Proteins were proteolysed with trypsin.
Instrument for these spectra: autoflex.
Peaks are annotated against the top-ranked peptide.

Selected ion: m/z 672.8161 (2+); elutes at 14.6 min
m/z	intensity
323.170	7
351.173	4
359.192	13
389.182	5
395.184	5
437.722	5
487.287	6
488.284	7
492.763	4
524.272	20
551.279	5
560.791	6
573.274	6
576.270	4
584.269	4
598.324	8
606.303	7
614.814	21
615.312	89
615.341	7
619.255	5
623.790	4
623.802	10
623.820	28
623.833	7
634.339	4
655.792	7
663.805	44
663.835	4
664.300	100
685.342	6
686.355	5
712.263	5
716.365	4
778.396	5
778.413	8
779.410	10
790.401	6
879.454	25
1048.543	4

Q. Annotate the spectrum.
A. [(359.19, "y3"), (487.29, "y4"), (524.27, "y9-H3PO4²⁺"), (573.27, "y9²⁺"), (598.32, "y5-NH3"), (615.34, "y5"), (623.82, "prec-H3PO4²⁺"), (663.81, "prec-H2O²⁺"), (664.30, "prec-NH3²⁺"), (712.26, "b6-H2O"), (778.41, "y6"), (879.45, "y7")]

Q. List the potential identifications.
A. QAS(ph)VTYQKPDK (0.99)

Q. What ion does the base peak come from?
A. m/z 664.300 is due to prec-NH3²⁺, that is, the whole peptide after loss of ammonia.

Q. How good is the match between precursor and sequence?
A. The m/z should be 672.8134 in theory, so the error is +4.0 ppm.

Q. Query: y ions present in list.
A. y3, y4, y5, y6, y7 and y9.

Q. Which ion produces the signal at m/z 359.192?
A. At m/z 359.192: y3, corresponding to the last 3 residues (PDK), charge 1+.